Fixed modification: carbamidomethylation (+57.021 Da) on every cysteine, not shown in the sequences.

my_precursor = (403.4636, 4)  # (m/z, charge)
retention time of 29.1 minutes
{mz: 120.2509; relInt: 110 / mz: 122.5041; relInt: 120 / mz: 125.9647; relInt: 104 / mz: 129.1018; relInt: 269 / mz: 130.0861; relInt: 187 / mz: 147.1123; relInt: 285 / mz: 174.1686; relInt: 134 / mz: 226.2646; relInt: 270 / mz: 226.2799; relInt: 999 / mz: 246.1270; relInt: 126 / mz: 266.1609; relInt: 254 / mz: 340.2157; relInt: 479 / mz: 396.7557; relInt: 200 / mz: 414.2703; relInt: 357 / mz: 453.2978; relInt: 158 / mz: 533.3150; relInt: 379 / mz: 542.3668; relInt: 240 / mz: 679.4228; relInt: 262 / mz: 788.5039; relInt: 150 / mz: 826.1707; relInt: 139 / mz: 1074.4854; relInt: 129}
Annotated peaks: 147.1123 y1 +K, 414.2703 y4 +PAV, 542.3668 y5 +K, 679.4228 y6 +H, 340.2157 y6^2, 396.7557 y7^2 +I, 453.2978 y8^2 +L, 533.3150 y9^2 +C, 129.1018 y1-H2O, 130.0861 y1-NH3, 266.1609 int HK
Top hit: SNQDTCLIHKPAVK
ID confidence: confident, 99%
PTMs: only the fixed ones
Calculated mass: 1609.8246 Da
Mass error: +0.4 ppm
Backbone bonds with an ion: 7 of 13
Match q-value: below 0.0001
Protein match: DNA-directed RNA polymerase subunit beta C-terminal section (rpoB2, Q8HTL7)
Position in protein: 104-117
Protein's organism: Chlamydomonas reinhardtii

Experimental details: Organisms in this study: Synechocystis sp. PCC 6803 and Chlamydomonas reinhardtii. Digitonin lysis, anti-VIPP1 (Protein A Dynabeads) or anti-FLAG M2 immunoprecipitation, SDS-PAGE, in-gel reduction, alkylation and trypsin digestion; nano-LC C18 with Orbitrap Exploris 480 FAIMS DDA or Orbitrap Astral DIA. The sample: extract: co-immunoprecipitation eluate, in-gel trypsin digest. Enzyme: trypsin. Peptide fragmentation: HCD.